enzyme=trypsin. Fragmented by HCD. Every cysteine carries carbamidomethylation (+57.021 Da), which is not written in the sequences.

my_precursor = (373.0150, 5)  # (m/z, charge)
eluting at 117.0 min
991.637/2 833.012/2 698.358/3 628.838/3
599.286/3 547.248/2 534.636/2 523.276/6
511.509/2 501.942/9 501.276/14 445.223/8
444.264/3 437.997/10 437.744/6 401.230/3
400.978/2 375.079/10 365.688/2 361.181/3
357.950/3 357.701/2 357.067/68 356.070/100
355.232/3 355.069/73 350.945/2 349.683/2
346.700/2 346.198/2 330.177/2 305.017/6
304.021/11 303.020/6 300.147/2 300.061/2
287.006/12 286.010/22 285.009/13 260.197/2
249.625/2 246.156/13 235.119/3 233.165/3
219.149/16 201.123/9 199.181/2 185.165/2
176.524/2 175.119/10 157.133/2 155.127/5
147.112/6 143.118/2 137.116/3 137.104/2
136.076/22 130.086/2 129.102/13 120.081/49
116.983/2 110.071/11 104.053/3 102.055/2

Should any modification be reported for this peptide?
None.

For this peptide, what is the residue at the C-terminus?
Arginine [R].

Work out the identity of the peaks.
110.07: imm. H; 120.08: imm. F; 175.12: y1; 233.17: a2; 246.16: y2; 249.63: y4(2+); 300.15: y5(2+); 349.68: y6(2+); 361.18: y3; 501.28: y14(3+); 523.28: y9(2+); 599.29: y5; 698.36: y6

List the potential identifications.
{"IFVGTKGIPHLVTHDAR": "99%"}

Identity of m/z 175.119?
Ion: y1. m/z: 175.119. Corresponds to the last residue (R), charge 1+.

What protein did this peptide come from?
Small ribosomal subunit protein eS4, X isoform (RPS4X, P62701), residues 129 to 145.

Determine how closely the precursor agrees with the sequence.
From the calculated m/z, 373.0147, an error of +0.9 ppm follows.